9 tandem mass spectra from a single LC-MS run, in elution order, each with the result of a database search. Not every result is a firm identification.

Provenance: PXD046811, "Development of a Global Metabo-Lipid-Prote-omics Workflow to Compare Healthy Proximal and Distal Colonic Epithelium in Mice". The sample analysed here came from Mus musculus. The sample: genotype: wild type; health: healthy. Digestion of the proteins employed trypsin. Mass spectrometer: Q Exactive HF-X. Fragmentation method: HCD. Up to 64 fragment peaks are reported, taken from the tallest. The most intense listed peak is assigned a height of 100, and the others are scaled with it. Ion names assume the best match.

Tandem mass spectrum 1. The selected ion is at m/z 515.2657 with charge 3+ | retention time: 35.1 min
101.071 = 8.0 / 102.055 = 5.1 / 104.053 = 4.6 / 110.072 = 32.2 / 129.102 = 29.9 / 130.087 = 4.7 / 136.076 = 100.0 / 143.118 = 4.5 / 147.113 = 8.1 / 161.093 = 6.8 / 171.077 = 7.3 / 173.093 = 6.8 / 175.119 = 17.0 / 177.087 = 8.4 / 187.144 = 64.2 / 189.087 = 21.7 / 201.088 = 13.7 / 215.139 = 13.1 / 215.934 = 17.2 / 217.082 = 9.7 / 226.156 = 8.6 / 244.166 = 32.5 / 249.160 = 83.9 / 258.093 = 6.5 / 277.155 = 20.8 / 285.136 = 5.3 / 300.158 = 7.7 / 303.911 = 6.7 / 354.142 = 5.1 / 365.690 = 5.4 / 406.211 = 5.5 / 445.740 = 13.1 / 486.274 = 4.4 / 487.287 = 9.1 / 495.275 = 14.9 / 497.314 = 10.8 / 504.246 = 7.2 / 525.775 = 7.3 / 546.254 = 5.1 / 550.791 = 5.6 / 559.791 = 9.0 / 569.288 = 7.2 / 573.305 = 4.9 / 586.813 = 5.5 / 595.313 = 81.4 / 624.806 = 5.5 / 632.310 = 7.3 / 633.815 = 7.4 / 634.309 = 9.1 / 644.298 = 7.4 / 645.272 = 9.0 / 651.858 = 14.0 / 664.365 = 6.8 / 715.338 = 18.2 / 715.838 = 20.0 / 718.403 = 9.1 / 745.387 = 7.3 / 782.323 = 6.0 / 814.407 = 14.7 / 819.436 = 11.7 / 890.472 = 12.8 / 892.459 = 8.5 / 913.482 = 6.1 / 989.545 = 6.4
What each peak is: {"147.113": "y1 +K", "244.166": "y2 +P", "497.314": "y5 +PGV", "249.160": "y5^2", "664.365": "y13^2", "217.082": "b2 +SE", "645.272": "b6", "129.102": "y1-18", "130.087": "y1-17", "226.156": "y2-18", "189.087": "a2", "102.055": "Imm-E", "110.072": "Imm-H"}
Suggested sequence: SEGPHHITSTPGVPK (strong)
Molecular formula: C67H106N20O22
Error: -2.4 ppm
Organism: Mus musculus

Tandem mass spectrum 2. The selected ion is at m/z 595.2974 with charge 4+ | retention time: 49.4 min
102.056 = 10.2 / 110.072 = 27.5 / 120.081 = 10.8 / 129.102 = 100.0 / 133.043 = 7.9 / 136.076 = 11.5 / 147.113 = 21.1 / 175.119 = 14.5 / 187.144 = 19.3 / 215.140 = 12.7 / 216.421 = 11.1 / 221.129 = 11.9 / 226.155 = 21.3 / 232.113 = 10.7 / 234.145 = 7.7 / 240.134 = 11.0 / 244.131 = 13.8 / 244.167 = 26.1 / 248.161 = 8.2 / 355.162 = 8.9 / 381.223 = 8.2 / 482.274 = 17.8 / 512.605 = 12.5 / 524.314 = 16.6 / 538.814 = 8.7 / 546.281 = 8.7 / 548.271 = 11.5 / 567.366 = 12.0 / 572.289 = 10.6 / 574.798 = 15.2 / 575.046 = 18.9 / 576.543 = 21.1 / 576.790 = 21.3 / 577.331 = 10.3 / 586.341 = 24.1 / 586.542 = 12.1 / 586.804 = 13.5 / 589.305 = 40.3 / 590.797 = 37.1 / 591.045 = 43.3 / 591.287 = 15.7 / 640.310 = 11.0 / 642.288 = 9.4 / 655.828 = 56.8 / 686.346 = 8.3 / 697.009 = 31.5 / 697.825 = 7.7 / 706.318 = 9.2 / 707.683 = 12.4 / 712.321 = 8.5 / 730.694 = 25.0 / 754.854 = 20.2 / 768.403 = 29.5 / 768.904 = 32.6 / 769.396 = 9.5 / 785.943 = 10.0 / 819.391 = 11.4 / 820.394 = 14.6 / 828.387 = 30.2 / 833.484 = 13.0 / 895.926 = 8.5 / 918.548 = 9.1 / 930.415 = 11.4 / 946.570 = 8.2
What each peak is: {"147.113": "y1 +K", "244.167": "y2 +P", "381.223": "y3 +H", "707.683": "y17^3", "129.102": "y1-18", "226.155": "y2-18", "240.134": "b2-18", "355.162": "b3-18", "102.056": "a1", "590.797": "prec-18^4", "591.045": "prec-17^4", "110.072": "Imm-H", "133.043": "Imm-C(cam)"}
Suggested sequence: EKDNIRQEISIM[Oxidation]NC[Carbamidomethyl]LHHPK (weak)

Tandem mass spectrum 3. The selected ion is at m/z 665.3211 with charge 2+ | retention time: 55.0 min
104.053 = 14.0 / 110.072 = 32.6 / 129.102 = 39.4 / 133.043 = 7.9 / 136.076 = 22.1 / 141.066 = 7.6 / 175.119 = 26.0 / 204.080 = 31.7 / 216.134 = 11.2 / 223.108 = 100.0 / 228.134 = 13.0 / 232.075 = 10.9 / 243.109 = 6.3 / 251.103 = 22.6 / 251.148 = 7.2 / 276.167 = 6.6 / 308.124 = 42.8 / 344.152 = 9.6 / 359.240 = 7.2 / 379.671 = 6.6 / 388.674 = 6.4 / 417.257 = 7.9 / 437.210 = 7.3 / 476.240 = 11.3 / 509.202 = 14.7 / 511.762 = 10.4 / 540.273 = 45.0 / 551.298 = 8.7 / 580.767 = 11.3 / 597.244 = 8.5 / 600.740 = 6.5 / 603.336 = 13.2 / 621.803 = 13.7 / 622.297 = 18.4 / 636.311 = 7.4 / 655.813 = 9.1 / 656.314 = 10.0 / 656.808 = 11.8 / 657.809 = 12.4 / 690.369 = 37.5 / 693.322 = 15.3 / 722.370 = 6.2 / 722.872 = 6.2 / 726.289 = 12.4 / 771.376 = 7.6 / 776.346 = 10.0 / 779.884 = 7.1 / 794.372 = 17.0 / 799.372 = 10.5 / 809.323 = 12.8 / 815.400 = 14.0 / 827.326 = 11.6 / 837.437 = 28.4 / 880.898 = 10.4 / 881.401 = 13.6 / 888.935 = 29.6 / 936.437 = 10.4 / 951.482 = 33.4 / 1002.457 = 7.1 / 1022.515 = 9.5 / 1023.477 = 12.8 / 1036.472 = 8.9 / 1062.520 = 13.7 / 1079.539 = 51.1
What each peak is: {"175.119": "y1 +R", "417.257": "y3 +NK", "603.336": "y4 +W", "690.369": "y5 +S", "837.437": "y6 +F", "951.482": "y7 +N", "476.240": "y7^2", "1022.515": "y8 +A", "511.762": "y8^2", "1079.539": "y9 +G", "540.273": "y9^2", "621.803": "y10^2 +Y", "251.103": "b2 +SY", "308.124": "b3 +G", "1062.520": "y9-17", "223.108": "a2", "656.314": "prec-18^2", "656.808": "prec-17^2", "243.109": "int(GAN)", "136.076": "Imm-Y"}
Suggested sequence: SYGANFSWNKR (very strong)
Molecular formula: C60H84N18O17
Error: +1.1 ppm
Organism: Mus musculus
Probably mixed in: HLDAC[Carbamidomethyl]ETMGNATAIC[Carbamidomethyl]SDK, charge 3, m/z 665.29; its peaks: b2 251.148, y4 509.202, b5 597.244, y6 693.322, b6 726.289, y7 794.372, y10 1036.472

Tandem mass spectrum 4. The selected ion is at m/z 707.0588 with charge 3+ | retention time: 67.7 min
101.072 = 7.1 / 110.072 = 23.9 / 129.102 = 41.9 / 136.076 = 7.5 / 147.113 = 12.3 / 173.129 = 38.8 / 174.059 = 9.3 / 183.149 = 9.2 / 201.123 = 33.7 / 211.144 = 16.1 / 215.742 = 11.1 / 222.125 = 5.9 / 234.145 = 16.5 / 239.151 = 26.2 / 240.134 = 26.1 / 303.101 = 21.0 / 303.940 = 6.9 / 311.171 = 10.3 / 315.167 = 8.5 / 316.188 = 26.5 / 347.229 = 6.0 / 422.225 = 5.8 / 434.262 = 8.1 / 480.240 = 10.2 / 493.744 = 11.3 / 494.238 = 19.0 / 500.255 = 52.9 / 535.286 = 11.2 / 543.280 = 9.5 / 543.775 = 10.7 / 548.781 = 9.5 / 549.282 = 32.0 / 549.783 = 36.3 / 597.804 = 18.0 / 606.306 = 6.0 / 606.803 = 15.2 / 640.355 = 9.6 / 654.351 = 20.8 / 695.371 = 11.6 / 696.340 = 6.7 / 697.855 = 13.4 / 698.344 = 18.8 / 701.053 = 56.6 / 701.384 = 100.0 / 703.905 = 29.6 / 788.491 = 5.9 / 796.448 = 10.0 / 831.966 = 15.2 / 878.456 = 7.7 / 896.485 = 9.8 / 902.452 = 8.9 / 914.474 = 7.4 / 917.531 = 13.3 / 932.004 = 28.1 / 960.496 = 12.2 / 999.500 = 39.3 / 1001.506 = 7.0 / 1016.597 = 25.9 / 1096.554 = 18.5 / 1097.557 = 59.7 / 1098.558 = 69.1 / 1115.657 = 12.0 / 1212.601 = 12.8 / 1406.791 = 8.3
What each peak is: {"147.113": "y1 +K", "234.145": "y2 +S", "347.229": "y3 +L", "434.262": "y4 +S", "788.491": "y7 +LQL", "917.531": "y8 +E", "1016.597": "y9 +V", "1406.791": "y13", "703.905": "y13^2", "796.448": "y15^2 +GQ", "831.966": "y16^2 +A", "896.485": "y17^2 +E", "932.004": "y18^2 +A", "129.102": "y1-18", "239.151": "b2-18", "240.134": "b2-17", "311.171": "b3-17", "493.744": "b10-18^2", "494.238": "b10-17^2", "543.280": "b11-18^2", "543.775": "b11-17^2", "878.456": "b17-17^2", "101.072": "a1", "701.053": "prec-18^3", "701.384": "prec-17^3", "110.072": "Imm-H"}
Suggested sequence: QKAEAGQPGHVVELQLSLSK (very strong)
Molecular formula: C92H155N27O30
Error: +5.3 ppm
Organism: Mus musculus
Probably mixed in: SLNPSTEFISSTK, charge 2, m/z 705.86; its peaks: b2 201.123, b3 315.167, y4 422.225, y9 999.500, y10 1096.554

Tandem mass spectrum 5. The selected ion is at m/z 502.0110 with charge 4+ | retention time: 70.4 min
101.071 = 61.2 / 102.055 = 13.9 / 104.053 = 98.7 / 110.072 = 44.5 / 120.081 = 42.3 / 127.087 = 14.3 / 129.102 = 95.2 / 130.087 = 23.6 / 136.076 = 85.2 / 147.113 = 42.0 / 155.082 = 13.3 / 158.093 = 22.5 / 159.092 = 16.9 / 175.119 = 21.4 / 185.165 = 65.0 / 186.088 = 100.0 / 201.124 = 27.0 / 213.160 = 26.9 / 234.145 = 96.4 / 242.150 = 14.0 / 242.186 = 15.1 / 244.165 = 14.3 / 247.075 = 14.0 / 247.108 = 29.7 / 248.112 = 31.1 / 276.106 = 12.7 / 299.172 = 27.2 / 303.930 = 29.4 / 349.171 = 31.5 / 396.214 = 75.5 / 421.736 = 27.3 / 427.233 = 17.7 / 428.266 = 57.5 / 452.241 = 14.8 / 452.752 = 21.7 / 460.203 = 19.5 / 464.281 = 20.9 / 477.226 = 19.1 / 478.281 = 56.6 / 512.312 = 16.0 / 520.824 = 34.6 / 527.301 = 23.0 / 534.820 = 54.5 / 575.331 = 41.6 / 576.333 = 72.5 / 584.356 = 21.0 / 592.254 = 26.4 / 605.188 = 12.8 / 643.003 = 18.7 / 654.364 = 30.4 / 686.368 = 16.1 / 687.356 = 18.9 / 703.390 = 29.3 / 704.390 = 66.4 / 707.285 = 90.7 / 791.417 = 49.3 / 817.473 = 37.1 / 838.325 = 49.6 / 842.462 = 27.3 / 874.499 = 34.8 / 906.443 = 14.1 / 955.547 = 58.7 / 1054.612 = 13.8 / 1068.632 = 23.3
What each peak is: {"147.113": "y1 +K", "234.145": "y2 +S", "242.186": "b2 +IK", "842.462": "b7", "421.736": "b7^2", "955.547": "b8 +I", "478.281": "b8^2", "1068.632": "b9 +L", "534.820": "b9^2", "584.356": "b10^2 +V", "129.102": "y1-18", "130.087": "y1-17", "101.071": "Imm-Q", "102.055": "Imm-E", "104.053": "Imm-M"}
Suggested sequence: IKKLEDDILVMDDQNSK at M+1 (moderate)

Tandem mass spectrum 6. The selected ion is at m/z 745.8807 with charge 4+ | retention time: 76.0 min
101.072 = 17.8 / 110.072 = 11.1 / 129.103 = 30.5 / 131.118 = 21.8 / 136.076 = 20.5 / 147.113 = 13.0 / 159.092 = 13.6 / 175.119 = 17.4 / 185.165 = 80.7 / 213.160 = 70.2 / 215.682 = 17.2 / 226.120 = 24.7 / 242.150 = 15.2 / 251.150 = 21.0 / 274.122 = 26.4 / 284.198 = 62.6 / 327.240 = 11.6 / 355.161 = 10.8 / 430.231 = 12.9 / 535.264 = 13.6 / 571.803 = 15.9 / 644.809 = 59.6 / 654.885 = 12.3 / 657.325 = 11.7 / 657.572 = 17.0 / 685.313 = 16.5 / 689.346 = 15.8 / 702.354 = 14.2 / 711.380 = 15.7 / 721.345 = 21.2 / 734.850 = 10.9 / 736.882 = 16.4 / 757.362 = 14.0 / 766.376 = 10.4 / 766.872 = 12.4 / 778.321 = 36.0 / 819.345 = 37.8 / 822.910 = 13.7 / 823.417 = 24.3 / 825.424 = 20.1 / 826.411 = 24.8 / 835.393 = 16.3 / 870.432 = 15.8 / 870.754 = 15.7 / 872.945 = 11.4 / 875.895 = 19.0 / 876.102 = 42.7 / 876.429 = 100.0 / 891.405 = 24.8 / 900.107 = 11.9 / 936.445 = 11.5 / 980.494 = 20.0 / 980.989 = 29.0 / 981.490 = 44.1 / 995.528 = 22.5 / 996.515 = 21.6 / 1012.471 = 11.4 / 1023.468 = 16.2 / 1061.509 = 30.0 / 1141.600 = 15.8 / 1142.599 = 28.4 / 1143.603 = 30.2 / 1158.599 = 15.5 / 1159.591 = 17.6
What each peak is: {"147.113": "y1 +K", "711.380": "y6", "825.424": "y7 +N", "995.528": "y9 +GL", "1158.599": "y10 +Y", "876.102": "y23^3", "213.160": "b2 +VL", "284.198": "b3 +A", "129.103": "y1-18", "185.165": "a2", "355.161": "int(PQE)", "101.072": "Imm-Q", "110.072": "Imm-H", "136.076": "Imm-Y", "876.429": "y23^3 iso1"}
Suggested sequence: VLAAPQEESNAQKIEDVYGLNGQIEHK (strong)
Molecular formula: C129H206N36O45
Error: -0.0 ppm
Organism: Mus musculus

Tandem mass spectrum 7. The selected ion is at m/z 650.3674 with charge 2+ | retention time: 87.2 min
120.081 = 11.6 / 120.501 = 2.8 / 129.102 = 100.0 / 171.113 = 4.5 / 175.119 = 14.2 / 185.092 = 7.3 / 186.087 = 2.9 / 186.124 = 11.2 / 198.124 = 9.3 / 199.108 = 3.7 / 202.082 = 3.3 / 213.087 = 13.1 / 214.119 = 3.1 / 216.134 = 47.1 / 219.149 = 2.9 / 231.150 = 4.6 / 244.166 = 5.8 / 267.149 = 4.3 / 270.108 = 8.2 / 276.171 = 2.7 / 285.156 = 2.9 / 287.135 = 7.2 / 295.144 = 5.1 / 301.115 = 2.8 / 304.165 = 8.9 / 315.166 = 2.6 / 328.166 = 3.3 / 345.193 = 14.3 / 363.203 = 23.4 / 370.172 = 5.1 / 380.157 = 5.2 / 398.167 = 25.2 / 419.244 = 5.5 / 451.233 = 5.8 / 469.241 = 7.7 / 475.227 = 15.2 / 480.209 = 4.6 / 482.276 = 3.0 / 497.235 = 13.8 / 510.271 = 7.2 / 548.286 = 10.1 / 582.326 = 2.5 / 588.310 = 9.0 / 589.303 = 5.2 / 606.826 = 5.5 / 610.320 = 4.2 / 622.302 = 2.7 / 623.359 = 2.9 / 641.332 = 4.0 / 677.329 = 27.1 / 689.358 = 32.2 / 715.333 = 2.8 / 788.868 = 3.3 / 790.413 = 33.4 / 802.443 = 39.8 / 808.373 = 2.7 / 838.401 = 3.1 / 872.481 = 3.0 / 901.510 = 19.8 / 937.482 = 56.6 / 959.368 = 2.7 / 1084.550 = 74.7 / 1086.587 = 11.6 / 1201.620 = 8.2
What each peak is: {"244.166": "y2 +PK", "872.481": "y10", "202.082": "b2 +SN", "315.166": "b3 +L", "129.102": "y1-18"}
Suggested sequence: SNLLALVGGGSSPK (moderate)
Probably mixed in: SKFFIEEMIR, charge 2, m/z 650.34; its peaks: y1 175.119, b2 216.134, b3 363.203, y3 419.244, b4 510.271, y4 548.286, b5 623.359, y5 677.329, y6 790.413, y7 937.482, y8 1084.550

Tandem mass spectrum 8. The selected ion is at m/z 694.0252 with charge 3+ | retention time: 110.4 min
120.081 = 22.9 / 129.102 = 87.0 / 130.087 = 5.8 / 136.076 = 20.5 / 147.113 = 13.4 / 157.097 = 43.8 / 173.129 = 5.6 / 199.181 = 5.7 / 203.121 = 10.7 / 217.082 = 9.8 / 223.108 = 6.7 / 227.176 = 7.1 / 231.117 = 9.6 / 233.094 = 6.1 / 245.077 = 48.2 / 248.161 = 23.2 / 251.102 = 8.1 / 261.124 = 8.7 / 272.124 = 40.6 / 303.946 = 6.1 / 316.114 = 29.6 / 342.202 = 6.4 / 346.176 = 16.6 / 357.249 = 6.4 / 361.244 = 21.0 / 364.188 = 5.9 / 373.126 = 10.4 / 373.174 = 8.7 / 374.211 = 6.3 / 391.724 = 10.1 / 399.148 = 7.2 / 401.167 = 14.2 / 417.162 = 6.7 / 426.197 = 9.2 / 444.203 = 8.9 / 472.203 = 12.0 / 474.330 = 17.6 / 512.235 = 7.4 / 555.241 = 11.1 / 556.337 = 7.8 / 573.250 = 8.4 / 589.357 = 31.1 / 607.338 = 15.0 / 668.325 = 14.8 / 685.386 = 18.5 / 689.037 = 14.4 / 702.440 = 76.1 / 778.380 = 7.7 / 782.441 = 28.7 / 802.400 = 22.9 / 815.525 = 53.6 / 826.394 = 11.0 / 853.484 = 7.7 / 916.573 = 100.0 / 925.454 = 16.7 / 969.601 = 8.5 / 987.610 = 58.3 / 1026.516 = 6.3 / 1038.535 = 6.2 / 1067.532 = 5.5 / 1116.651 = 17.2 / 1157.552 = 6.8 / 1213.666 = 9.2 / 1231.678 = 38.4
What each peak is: {"147.113": "y1 +K", "248.161": "y2 +T", "1067.532": "y9", "802.400": "y13^2", "251.102": "b2 +YS", "364.188": "b3 +L", "129.102": "y1-18", "130.087": "y1-17", "233.094": "b2-18", "346.176": "b3-18", "223.108": "a2", "136.076": "Imm-Y"}
Suggested sequence: YSLLPYLYTLMHEAHTK (strong)
Molecular formula: C98H146N22O26S
Error: +1.8 ppm
Organism: Mus musculus
Probably mixed in: GVDEATIIDILTK, charge 2, m/z 694.39; its peaks: b2 157.097, b3 272.124, y3 361.244, b4 401.167, b5 472.203, y4 474.330, b6 573.250, y5 589.357, y6 702.440, y7 815.525, y8 916.573, y9 987.610, y10 1116.651, y11 1231.678

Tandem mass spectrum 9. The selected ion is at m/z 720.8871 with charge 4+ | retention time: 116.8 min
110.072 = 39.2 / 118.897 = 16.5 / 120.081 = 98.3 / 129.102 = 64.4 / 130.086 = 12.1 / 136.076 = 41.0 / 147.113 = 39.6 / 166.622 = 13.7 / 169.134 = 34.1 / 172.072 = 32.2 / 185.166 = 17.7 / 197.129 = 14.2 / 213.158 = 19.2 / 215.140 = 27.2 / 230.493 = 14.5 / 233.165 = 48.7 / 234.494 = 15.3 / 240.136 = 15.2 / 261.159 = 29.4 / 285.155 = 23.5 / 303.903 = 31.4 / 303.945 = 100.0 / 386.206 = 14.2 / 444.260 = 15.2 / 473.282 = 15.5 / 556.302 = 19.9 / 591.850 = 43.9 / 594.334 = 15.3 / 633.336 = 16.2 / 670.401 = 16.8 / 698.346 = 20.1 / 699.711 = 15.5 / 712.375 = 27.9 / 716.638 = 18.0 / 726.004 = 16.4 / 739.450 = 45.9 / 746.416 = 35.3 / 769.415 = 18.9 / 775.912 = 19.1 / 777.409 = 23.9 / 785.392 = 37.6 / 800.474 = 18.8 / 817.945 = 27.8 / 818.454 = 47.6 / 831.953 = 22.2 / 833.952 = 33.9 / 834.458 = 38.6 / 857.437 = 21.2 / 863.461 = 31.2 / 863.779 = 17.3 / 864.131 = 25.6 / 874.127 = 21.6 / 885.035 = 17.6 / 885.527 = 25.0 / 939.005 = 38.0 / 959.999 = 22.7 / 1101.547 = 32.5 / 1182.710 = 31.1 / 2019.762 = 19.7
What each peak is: {"147.113": "y1 +K", "698.346": "y6", "785.392": "y7 +S", "777.409": "y13^2", "833.952": "y14^2 +L", "556.302": "y14^3", "712.375": "y18^3", "874.127": "y22^3", "261.159": "b2 +FL", "746.416": "b6", "1101.547": "b9 +PEE", "129.102": "y1-18", "130.086": "y1-17", "233.165": "a2", "716.638": "prec-17^4", "110.072": "Imm-H", "120.081": "Imm-F", "136.076": "Imm-Y", "834.458": "y14^2 iso1"}
Suggested sequence: FLEKDIPEEILNKILYHSSFSVMK (strong)
Molecular formula: C134H210N30O38S
Error: +1.7 ppm
Organism: Mus musculus